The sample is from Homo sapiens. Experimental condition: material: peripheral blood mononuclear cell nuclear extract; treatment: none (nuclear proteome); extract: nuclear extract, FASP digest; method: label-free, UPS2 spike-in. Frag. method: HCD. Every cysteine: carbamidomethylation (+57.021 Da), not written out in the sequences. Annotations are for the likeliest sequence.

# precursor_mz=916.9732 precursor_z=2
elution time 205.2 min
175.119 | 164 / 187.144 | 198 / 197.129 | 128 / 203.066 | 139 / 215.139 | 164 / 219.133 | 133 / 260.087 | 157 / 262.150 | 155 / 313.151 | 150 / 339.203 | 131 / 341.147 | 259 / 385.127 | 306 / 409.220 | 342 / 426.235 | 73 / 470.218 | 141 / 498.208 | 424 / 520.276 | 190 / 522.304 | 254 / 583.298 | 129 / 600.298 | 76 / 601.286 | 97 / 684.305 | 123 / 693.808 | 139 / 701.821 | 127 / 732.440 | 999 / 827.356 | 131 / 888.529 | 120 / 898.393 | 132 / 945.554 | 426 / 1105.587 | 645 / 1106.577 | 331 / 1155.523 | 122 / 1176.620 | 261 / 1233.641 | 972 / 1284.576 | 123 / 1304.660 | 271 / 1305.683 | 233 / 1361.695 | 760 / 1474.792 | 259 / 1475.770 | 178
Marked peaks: y1+ +R = 175.12, y2+ +S = 262.15, y3+ +F = 409.22, y4+ +I = 522.30, y6+ +PI = 732.44, y8+ +GV = 888.53, y9+ +G = 945.55, y10+ +C = 1105.59, y11+ +A = 1176.62, y12+ +G = 1233.64, y14+ +GA = 1361.70, y15+ +L = 1474.79, b3+ +GDS = 260.09, b7+ = 600.30, b4-H2O+ = 341.15, internal VP = 197.13, internal DS = 203.07
Peptide call: GDSVLGAGACGGVPIIFSR
Confidence: almost certain, 99%
Modified residues: only the fixed ones | Chemical formula: C79H129N23O25S | Calculated monoisotopic mass: 1831.9251 Da | Matched intensity: 60% | Cleavages seen: 13 of 18 | From protein: Nuclear pore complex protein Nup133 (NUP133, Q8WUM0) | Residues: 448-466 | Taxon: Homo sapiens | Precursor neutral mass: 1831.932 Da